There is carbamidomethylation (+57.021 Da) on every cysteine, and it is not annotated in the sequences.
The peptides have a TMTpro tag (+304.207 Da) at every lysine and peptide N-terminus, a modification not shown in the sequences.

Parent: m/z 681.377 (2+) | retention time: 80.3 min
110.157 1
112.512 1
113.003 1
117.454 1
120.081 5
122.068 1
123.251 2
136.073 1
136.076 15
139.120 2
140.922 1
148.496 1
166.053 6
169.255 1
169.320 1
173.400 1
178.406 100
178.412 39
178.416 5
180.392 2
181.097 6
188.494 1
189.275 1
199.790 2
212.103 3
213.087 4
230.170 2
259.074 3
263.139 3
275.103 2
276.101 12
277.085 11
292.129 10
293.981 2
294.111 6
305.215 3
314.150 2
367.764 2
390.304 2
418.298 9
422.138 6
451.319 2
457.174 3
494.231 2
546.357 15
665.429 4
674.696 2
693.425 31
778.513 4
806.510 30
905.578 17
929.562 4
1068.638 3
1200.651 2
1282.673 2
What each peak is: 120.08 is immonium F, 136.08 is immonium Y, 166.05 is y1, 276.10 is y2-H2O, 277.09 is y2-NH3, 294.11 is y2, 305.22 is intact tag, 390.30 is a1, 418.30 is b1, 457.17 is y3, 546.36 is b2, 665.43 is a3, 693.43 is b3, 778.51 is a4, 806.51 is b4, 905.58 is b5, 1068.64 is b6
Match: IQFLVYQM[Oxidation] (99%)
Modifications: oxidation on M8 | Bond coverage: 7 of 7 | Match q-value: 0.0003 | Measured neutral mass: 1360.739 Da | Order not shown by the fragments: none

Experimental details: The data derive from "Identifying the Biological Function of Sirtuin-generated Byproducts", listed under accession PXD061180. organism=Homo sapiens. Protease: trypsin. The fragmentation method was HCD, and the measurements were made on Orbitrap Fusion Lumos.